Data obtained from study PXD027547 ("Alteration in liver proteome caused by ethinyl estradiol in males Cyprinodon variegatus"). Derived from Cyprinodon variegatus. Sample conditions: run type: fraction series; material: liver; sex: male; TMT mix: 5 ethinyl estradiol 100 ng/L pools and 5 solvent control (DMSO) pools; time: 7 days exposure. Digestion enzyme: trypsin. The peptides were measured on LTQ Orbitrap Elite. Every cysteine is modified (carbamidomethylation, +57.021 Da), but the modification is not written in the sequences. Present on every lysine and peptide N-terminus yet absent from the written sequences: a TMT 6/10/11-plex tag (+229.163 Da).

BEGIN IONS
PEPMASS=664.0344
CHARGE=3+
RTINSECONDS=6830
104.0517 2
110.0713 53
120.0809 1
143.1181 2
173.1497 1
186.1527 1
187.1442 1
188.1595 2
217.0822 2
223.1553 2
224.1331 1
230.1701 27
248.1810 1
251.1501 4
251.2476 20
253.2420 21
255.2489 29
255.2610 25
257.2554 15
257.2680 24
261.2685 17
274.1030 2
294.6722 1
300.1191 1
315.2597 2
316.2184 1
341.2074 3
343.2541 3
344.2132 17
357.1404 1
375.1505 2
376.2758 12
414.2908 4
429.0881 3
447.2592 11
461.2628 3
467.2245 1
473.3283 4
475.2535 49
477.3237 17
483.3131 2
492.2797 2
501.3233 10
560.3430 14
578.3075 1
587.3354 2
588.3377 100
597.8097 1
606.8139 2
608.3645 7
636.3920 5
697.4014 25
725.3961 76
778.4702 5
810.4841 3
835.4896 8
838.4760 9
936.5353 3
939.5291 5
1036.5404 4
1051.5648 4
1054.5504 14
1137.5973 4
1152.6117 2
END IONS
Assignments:
mz,ion
588.34,b3
725.40,b4
110.07,immonium H
475.25,b2
230.17,intact tag
697.40,a4
344.21,b1
477.32,y2
560.34,a3
1054.55,b7
376.28,y1
447.26,a2
838.48,b5
835.49,y6
608.36,y3
778.47,y5
939.53,b6
1036.54,b7-H2O
1137.60,b8-H2O
251.15,internal LH
1051.56,y8
461.26,b6-H2O 2+
936.54,y7
810.48,a5
223.16,internal LH-CO
1152.61,y9
606.81,b9 2+
217.08,internal TD
104.05,immonium M
375.15,internal TDTG
274.10,internal DTG
578.31,b8 2+
467.22,internal HITD
597.81,b9-H2O 2+
316.22,a1
Hits: {"NMLHITDTGIGMTK": "confident, 99%"}
Bond coverage: 12 of 13
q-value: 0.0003
Source protein: Endoplasmin (A0A3Q2FP25)
Organism: Cyprinodon variegatus
Measured neutral mass: 1989.081 Da
Order taken from the database: I10-G11